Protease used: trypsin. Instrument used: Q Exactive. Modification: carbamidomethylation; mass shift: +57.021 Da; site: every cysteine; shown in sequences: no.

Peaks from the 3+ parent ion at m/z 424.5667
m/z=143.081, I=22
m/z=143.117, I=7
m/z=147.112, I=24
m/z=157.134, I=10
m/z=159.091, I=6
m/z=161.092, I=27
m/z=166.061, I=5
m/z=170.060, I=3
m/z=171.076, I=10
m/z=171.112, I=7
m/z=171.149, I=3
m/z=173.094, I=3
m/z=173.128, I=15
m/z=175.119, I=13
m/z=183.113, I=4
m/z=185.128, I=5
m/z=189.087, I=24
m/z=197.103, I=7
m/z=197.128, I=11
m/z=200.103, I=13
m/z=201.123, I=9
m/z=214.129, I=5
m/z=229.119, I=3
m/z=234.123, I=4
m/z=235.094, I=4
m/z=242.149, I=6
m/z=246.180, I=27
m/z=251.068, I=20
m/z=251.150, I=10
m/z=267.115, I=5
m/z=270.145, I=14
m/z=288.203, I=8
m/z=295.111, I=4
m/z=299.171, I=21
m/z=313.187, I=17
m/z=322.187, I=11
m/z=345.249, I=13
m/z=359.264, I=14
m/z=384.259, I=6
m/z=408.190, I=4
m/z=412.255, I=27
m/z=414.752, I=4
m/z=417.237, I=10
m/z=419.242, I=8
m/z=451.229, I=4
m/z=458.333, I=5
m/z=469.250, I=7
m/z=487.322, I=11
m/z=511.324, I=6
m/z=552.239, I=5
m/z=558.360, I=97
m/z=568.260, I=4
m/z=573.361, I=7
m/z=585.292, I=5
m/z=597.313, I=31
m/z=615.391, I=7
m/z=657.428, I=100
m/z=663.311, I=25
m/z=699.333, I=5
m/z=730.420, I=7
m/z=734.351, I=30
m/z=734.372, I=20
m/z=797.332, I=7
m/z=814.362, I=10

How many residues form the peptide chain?
11 residues in total.

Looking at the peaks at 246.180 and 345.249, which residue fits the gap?
The difference is 99.069, which corresponds to valine (V), residue mass 99.068.

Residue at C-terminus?
Lysine, K.

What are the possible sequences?
  GRWQGNDIVVK [near certain]

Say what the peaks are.
- y1, 147.112
- Imm-W, 159.091
- y3++, 173.128
- b2-NH3, 197.103
- b2, 214.129
- y2, 246.180
- y3, 345.249
- y4, 458.333
- b5-NH3, 568.260
- y5, 573.361
- b5, 585.292
- b6, 699.333
- b7-NH3, 797.332
- b7, 814.362

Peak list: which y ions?
y1, y2, y3, y4 and y5.

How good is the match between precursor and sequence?
m/z (calc) = 424.5667; error = 0.0 ppm.

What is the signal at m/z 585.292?
Identity of m/z 585.292: b5 - the first 5 residues (GRWQG), charge 1+.